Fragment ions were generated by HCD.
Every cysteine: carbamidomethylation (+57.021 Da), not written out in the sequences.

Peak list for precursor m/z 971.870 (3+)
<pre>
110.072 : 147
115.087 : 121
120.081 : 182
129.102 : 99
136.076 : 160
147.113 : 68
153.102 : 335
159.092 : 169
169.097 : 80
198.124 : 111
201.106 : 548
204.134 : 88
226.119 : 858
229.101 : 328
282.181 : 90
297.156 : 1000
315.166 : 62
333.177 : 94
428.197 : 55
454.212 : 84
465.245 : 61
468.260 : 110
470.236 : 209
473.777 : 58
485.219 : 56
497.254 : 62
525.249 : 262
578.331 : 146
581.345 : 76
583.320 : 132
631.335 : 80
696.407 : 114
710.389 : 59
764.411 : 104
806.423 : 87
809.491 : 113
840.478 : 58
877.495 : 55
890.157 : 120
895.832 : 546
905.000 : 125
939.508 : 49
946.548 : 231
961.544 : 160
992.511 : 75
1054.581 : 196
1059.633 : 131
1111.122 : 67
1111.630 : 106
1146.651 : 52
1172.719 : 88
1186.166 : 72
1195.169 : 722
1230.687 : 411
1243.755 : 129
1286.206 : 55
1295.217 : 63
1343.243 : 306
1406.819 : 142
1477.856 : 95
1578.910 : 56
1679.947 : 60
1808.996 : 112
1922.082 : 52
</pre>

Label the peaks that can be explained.
147.113: y1 +K, 204.134: y2 +G, 333.177: y3 +E, 470.236: y4 +H, 583.320: y5 +L, 696.407: y6 +L, 809.491: y7 +L, 946.548: y8 +H, 473.777: y8^2, 1059.633: y9 +L, 1172.719: y10 +L, 1243.755: y11 +A, 1406.819: y12 +Y, 1477.856: y13 +A, 1578.910: y14 +T, 1679.947: y15 +T, 840.478: y15^2, 1808.996: y16 +E, 905.000: y16^2, 1922.082: y17 +I, 961.544: y17^2, 1054.581: y18^2 +W, 1111.122: y19^2 +L, 1146.651: y20^2 +A, 1195.169: y21^2 +P, 1230.687: y22^2 +A, 1343.243: y24^2 +PQ, 895.832: y24^3, 939.508: y25^3 +M, 229.101: b2 +PM, 454.212: b4 +PQ, 525.249: b5 +A, 806.423: b8 +PAL, 992.511: b9 +W, 129.102: y1-H2O, 315.166: y3-H2O, 1186.166: y21-H2O^2, 1286.206: y23-NH3^2, 201.106: a2, 497.254: a5, 169.097: AP internal, 198.124: PQ-CO internal, 226.119: PQ internal, 282.181: PAL internal, 297.156: PQA internal, 428.197: MPQA internal, 465.245: PQAPA internal, 468.260: PALW internal, 578.331: PQAPAL internal, 581.345: PALWI internal, 710.389: PALWIE internal, 110.072: H immonium, 136.076: Y immonium, 159.092: W immonium, 1111.630: y19^2 M+1

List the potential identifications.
{"PMPQAPALWIETTAYALLHLLLHEGK": "good"}